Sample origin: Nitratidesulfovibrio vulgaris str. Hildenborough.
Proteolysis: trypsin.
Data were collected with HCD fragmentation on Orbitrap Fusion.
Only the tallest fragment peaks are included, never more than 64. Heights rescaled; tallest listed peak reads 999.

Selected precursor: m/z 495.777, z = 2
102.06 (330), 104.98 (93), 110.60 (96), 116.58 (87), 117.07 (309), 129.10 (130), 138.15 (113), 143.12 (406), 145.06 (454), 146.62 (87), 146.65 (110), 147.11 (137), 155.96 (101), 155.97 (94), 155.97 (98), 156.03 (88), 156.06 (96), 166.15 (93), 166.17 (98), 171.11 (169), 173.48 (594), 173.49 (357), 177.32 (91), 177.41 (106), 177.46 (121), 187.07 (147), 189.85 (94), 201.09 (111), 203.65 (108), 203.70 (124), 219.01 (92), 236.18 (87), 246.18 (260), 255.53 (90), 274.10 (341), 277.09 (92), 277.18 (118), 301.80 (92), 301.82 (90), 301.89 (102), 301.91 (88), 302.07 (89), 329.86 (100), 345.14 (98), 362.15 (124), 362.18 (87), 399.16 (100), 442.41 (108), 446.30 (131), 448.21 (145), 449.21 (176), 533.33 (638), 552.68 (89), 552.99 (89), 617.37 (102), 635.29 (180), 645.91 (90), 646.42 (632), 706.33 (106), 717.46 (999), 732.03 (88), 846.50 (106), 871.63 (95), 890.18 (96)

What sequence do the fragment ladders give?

The precursor's neutral mass is 989.539 Da, given m/z 495.777 and charge 2+.

y ladder (C-terminus first), start = water + proton (19.018):
y1 147.11: +128.09 = K
y2 246.18: +99.07 = V
y4 446.30: +200.12 = tentatively L/I + S, or T + V, order unknown
y5 533.33: +87.03 = S
y6 646.42: +113.09 = L/I
y7 717.46: +71.04 = A
y8 846.50: +129.04 = E
Beyond the last y ion, up to the whole peptide (MH+): 144.05 = tentatively G + S, order unknown

b ladder as read from the N-terminus, with a proton (1.007) as the base:
b2 145.06: +144.05 = tentatively G + S, order unknown
b3 274.10: +129.04 = E
b4 345.14: +71.04 = A

Partial sequence: <gap 144.05>EALS<gap 200.12>VK. Any L could be I.

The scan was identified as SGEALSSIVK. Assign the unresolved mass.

- SG: calculated 144.053, observed 144.05
- SI: calculated 200.116, observed 200.12
Calculated mass 989.539 Da; observed 989.539 Da.

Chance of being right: 99%
Assignments:
717.46,y7
533.33,y5
646.42,y6
145.06,b2
274.10,b3
102.06,immonium E
117.07,a2
246.18,y2
147.11,y1
446.30,y4
129.10,y1-H2O
846.50,y8
345.14,b4